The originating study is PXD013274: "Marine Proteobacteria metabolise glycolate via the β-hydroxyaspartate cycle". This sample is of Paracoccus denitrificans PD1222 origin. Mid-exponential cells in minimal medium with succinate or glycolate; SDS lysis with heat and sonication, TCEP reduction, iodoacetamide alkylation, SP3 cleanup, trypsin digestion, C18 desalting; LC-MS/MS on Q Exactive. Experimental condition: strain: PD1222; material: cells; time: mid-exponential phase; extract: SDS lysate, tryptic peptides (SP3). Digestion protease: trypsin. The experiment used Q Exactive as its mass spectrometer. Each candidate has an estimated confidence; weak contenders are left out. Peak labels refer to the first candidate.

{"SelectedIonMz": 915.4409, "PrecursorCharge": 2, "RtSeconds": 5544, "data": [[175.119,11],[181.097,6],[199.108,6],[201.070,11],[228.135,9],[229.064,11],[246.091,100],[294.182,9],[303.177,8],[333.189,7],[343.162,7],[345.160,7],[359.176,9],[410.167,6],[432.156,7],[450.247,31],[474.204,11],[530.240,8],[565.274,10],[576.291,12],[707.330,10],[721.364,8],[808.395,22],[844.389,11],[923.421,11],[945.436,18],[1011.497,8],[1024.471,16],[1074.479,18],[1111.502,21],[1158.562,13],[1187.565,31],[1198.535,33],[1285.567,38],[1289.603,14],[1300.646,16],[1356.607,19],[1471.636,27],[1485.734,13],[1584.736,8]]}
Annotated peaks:
175.119 → y1
229.064 → b2-NH3
246.091 → b2
333.189 → y3
345.160 → b3
530.240 → b5
576.291 → y5
707.330 → y6
844.389 → y7
945.436 → y8
1074.479 → y9
1187.565 → y10
1300.646 → y11
1485.734 → y13
Proposed peptide: MNVGQILETHMGWASR, probability 0.99
Modifications: none
Calculated mass: 1828.8713 Da
Error: -2.2 ppm
Explained intensity: 43%
Organism: Paracoccus denitrificans
Residues the ladder does not order: M1-N2, G4-Q5, G12-W13, A14-S15
Looks chimeric with: MNIDASSSTDSGVDFGAR (2+, m/z 915.40): y3 303.177, b3 359.176, y4 450.247, b4 474.204, y5 565.274, y7 721.364, y8 808.395, y9 923.421, y10 1024.471, y11 1111.502, y12 1198.535, y13 1285.567, y14 1356.607, y15 1471.636